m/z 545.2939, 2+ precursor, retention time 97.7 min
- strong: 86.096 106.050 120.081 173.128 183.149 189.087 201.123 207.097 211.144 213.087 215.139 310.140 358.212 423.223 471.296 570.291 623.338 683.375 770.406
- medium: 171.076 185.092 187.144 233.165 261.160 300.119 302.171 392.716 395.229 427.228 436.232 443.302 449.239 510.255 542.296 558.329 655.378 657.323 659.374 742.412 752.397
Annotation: 106.050 is y1; 207.097 is y2; 201.123 is b2; 510.255 is b5; 623.338 is b6; 770.406 is b7; 189.087 is y2-H2O; 302.171 is y3-H2O; 449.239 is y4-H2O; 659.374 is y6-H2O; 752.397 is b7-H2O; 173.128 is a2; 742.412 is a7; 183.149 is int. PI-CO; 185.092 is int. SP; 187.144 is int. LT-CO; 211.144 is int. PI; 213.087 is int. PD; 215.139 is int. LT; 233.165 is int. IF-CO; 261.160 is int. IF; 300.119 is int. SPD; 310.140 is int. PDP; 358.212 is int. PIF; 423.223 is int. PDPI; 471.296 is int. PIFL; 570.291 is int. PDPIF; 683.375 is int. PDPIFL; 86.096 is imm L/I; 120.081 is imm F
Peptide call: ISPDPIFLTS
How sure: secure
Next best: none in contention
Molecular formula: C51H80N10O16
Calculated mass: 1088.5754 Da
Bonds covered: 6 of 9
Neutral mass: 1088.573 Da

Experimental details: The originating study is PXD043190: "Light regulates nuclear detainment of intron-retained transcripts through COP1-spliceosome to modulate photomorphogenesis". The sample comes from Arabidopsis thaliana. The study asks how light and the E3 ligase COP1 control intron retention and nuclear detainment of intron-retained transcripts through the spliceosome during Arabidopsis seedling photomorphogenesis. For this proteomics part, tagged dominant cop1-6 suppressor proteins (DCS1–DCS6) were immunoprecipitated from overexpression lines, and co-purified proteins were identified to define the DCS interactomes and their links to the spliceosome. Recorded for this sample: genotype: DCS2 overexpression (YFP tag); treatment: immunoprecipitation bait DCS2 (YFP tag). Cleavage enzyme: trypsin. The mass spectrometer used was Orbitrap Fusion, with HCD as the fragmentation method.